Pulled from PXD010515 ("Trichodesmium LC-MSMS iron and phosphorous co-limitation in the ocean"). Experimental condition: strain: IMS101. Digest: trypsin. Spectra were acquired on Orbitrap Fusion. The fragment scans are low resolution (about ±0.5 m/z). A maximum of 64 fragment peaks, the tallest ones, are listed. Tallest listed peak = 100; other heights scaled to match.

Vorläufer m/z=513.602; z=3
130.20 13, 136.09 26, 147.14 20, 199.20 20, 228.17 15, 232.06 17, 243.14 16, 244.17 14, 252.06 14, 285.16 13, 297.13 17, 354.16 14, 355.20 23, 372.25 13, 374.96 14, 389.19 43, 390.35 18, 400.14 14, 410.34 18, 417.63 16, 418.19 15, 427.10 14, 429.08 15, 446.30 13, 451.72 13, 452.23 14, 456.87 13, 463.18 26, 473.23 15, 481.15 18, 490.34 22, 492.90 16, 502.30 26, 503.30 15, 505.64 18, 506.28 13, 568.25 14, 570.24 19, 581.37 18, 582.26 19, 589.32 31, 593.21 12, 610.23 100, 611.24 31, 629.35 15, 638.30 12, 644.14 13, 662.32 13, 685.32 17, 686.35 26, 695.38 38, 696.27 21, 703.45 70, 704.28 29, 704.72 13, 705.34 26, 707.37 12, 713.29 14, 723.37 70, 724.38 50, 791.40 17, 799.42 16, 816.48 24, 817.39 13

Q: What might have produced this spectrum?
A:
#1 HNQTELINSINQK: secure

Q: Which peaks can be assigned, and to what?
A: 610.23 (b5); 703.45 (y6); 723.37 (b6); 389.19 (y3); 589.32 (y5); 611.24 (b5 isotope); 704.28 (y6 isotope); 463.18 (b4-H2O); 502.30 (y4); 816.48 (y7); 147.14 (y1); 582.26 (a5); 481.15 (b4); 252.06 (b2); 817.39 (y7 isotope); 593.21 (b5-NH3)